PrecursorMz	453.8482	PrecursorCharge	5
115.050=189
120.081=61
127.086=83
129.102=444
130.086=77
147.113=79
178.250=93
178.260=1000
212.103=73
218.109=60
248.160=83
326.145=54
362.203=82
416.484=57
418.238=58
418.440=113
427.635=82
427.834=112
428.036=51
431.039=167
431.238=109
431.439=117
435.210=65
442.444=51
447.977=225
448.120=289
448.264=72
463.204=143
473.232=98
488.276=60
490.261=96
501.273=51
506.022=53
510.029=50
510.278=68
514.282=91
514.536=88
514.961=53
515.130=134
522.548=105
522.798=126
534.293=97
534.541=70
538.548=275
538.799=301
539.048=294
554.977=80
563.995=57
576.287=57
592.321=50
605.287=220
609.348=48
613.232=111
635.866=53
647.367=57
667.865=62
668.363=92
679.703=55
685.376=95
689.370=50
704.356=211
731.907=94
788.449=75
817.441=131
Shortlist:
* GGPNNHLLKNM[Oxidation]KKIVDQNTK	very high, 99%
PTMs: oxidation on M11
Source protein: Carboxypeptidase E (CPE, P16870)
Species: Homo sapiens
Peak identities:
b(2)+: 115.050
y(1)-H2O+: 129.102
y(1)-NH3+: 130.086
y(1)+: 147.113
b(3)+: 212.103
y(2)+: 248.160
b(4)+: 326.145
y(3)+: 362.203
y(18)^5: 431.039
y(18)^5 isotope: 431.238
y(18)^5 2nd isotope: 431.439
y(19)^5: 442.444
internal PNNH: 463.204
y(4)-NH3+: 473.232
y(12)+++: 488.276
y(4)+: 490.261
internal PNNHL: 576.287
y(5)+: 605.287
y(15)+++: 609.348
y(16)+++: 647.367
y(17)+++: 685.376
internal PNNHLL: 689.370
y(6)+: 704.356
y(12)++: 731.907
y(13)++: 788.449
y(7)+: 817.441

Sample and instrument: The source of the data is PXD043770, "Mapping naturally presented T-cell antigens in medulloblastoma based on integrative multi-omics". Sample: Homo sapiens. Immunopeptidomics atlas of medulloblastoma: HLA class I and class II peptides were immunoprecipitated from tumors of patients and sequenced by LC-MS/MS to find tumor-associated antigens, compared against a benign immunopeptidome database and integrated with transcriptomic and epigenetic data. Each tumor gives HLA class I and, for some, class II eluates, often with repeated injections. Sample details: material: brain tumor tissue; clinical group: medulloblastoma; extract: HLA class II immunoprecipitation (Tü39 and L243). Proteolytic digestion was not part of the sample preparation. Instrument = Orbitrap Fusion Lumos; fragmentation = HCD.